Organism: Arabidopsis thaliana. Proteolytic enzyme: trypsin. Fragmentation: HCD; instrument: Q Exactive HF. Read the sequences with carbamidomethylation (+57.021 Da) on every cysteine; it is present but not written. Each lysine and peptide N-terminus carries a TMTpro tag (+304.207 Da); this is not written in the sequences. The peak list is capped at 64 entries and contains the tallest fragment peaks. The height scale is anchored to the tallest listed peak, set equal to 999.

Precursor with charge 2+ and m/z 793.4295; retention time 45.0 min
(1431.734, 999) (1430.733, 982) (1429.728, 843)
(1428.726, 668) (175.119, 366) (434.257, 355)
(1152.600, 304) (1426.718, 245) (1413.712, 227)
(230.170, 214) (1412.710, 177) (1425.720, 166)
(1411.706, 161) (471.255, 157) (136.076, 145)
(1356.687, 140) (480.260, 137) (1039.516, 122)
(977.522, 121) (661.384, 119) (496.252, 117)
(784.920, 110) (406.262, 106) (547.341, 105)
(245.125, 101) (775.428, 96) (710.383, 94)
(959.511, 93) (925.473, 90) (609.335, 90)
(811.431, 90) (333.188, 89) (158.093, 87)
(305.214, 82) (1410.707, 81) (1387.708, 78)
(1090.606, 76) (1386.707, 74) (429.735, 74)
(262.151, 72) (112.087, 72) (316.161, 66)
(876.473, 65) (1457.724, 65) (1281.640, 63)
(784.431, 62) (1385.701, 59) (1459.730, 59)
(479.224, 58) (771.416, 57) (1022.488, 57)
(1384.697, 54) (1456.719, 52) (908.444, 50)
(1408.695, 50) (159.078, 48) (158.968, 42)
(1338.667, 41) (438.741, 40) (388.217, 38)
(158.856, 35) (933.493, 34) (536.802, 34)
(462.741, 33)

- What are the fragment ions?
  y1 at 175.119, y2 at 262.151, y3 at 333.188, y4 at 496.252, y5 at 609.335, y6 at 710.383, y7 at 811.431, y8 at 925.473, y9 at 1039.516, y10 at 1152.600, b1 at 434.257, b2 at 547.341, b3 at 661.384, b4 at 775.428, b5 at 876.473, b6 at 977.522, b7 at 1090.606, y1-NH3 at 158.093, y2-NH3 at 245.125, y3-NH3 at 316.161, y4-NH3 at 479.224, y8-NH3 at 908.444, y9-NH3 at 1022.488, b6-H2O at 959.511, a1 at 406.262, prec-H2O²⁺ at 784.431, prec-NH3²⁺ at 784.920, imm. R-NH3 at 112.087, imm. Y at 136.076, intact tag at 305.214

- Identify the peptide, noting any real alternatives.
  1. ELNNTTLYASR | confident

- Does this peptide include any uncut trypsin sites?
  It has none.